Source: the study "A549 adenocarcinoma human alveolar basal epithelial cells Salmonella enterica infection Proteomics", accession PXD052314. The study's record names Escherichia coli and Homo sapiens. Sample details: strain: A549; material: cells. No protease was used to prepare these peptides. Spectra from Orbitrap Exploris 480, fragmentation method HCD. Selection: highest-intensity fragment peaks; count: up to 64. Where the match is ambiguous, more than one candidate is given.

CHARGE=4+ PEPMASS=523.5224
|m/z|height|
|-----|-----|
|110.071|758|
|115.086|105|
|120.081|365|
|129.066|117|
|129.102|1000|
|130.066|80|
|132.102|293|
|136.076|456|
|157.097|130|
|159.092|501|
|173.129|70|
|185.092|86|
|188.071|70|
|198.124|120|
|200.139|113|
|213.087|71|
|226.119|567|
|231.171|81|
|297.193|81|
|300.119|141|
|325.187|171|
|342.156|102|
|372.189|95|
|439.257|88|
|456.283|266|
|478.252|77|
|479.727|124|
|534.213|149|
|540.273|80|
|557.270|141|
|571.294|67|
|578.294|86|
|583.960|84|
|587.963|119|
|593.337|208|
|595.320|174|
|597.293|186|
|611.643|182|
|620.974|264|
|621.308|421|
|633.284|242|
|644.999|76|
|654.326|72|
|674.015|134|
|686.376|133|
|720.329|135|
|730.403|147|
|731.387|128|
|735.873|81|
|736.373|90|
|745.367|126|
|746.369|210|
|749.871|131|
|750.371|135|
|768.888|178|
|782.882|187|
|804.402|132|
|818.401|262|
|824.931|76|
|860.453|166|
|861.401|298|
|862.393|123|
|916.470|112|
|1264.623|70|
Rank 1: AGDKANYWWLRHHPQVL (prob. 0.98)
Precursor error: +0.3 ppm
Intensity explained: 44%
Backbone bonds with an ion: 11 of 16
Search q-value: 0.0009
Protein: Bifunctional purine biosynthesis protein ATIC (ATIC, P31939)
Residues: 458-474
Organism: Homo sapiens
Order not shown by the fragments: D3-K4, W8-R11, P14-Q15
Explained peaks: 110.071 -> immonium H | 159.092 -> immonium W | 136.076 -> immonium Y | 621.308 -> b15+++ 13C | 132.102 -> y1+ | 456.283 -> y4+ | 620.974 -> b15+++ | 818.401 -> b13++ | 593.337 -> y5+ | 325.187 -> int PQV | 860.453 -> y13++ | 730.403 -> y6+ | 557.270 -> b6+ | 750.371 -> b12++ 13C | 720.329 -> b7+ | 674.015 -> y16+++ | 686.376 -> y10++ | 749.871 -> b12++ | 129.066 -> b2+ | 372.189 -> b4+ | 439.257 -> y4-NH3+ | 231.171 -> y2+ | 824.931 -> y12++